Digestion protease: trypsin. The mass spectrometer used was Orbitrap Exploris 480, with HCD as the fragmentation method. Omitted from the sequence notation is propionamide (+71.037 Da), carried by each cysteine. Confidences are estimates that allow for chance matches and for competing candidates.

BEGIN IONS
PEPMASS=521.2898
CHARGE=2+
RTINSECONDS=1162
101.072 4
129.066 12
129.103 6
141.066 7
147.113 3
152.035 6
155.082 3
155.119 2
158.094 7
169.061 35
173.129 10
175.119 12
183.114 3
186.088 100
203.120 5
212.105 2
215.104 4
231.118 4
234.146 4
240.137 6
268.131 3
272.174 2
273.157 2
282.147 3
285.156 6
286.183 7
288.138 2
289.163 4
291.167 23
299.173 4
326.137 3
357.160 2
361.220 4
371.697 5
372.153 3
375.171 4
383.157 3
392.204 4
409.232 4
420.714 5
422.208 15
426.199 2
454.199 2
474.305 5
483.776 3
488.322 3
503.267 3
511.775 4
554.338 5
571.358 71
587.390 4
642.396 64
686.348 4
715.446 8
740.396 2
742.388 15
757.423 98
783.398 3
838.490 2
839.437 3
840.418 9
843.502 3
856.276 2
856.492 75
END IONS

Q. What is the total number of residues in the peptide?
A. Residues: 10.

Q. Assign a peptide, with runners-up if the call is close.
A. GQVDAPLSVR
Confidence: confident

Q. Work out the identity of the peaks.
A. 101.07: imm. Q, 158.09: a2, 169.06: b2-NH3, 175.12: y1, 186.09: b2, 215.10: int. VD, 268.13: b3-NH3, 285.16: b3, 286.18: y5^2, 361.22: y3, 383.16: b4-NH3, 454.20: b5-NH3, 474.31: y4, 483.78: y9-H2O^2, 571.36: y5, 642.40: y6, 740.40: y7-NH3, 757.42: y7, 856.49: y8

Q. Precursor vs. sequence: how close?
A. The error is +3.4 ppm, given a calculated m/z of 521.2880.